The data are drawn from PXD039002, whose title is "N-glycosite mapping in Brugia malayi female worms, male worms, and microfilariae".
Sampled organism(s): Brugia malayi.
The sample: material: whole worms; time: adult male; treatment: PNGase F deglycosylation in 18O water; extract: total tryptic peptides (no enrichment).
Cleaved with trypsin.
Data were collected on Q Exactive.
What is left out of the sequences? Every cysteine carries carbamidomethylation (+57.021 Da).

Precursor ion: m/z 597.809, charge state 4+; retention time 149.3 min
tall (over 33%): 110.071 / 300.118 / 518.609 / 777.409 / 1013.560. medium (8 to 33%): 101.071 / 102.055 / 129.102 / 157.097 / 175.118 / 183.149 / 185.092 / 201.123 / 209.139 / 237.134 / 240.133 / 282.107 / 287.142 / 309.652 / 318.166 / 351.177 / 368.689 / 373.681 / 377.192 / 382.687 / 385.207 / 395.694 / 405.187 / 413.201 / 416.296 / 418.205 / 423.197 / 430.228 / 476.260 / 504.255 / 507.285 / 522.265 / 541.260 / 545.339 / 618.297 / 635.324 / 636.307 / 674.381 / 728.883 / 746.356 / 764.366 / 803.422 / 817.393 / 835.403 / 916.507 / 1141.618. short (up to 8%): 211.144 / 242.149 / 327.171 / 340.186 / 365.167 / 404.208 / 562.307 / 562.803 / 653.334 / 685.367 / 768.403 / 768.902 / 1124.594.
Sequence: EGVHVNQAPSDLQPLEEEKIR
Match probability: 99%
Formula: C102H166N30O36; Share of listed intensity explained: 86%; Bond coverage: 15 of 20; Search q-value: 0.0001; Protein match: BMA-UNC-87, isoform b (Bma-unc-87, A0A5S6PJF5); Position in protein: 123-143; Protein's organism: Brugia malayi; Measured neutral mass: 2387.207 Da; Residues whose order the peaks leave open: E1-H4, D11-L12, K19-I20
Interpreted peaks:
777.409 y13 2+
1013.560 y8
300.118 int(PSD)
110.071 Imm-H
518.609 y13 3+
101.071 Imm-Q
405.187 b4-H2O
764.366 b7
618.297 b6-H2O
541.260 int(PSDLQ)
382.687 b7 2+
129.102 int(GV-CO)
175.118 y1
746.356 b7-H2O
803.422 y6
282.107 int(PSD-H2O)
413.201 int(PSDL)
309.652 b6-H2O 2+
674.381 y5
835.403 b8
373.681 b7-H2O 2+
507.285 y8 2+
183.149 int(PL-CO)
636.307 b6
423.197 b4
504.255 b5-H2O
728.883 y12 2+
157.097 int(GV)
545.339 y4
185.092 int(PS)
522.265 b5
237.134 int(VH)
916.507 y7
416.296 y3
1141.618 y9
102.055 a1
817.393 b8-H2O
418.205 b8 2+
209.139 int(VH-CO)
351.177 int(HVN)
211.144 int(PL)
562.803 y9-NH3 2+
242.149 int(LQ)
562.307 y9-H2O 2+
340.186 int(PLE)
685.367 y11 2+
768.902 y13-NH3 2+
1124.594 y9-NH3
768.403 y13-H2O 2+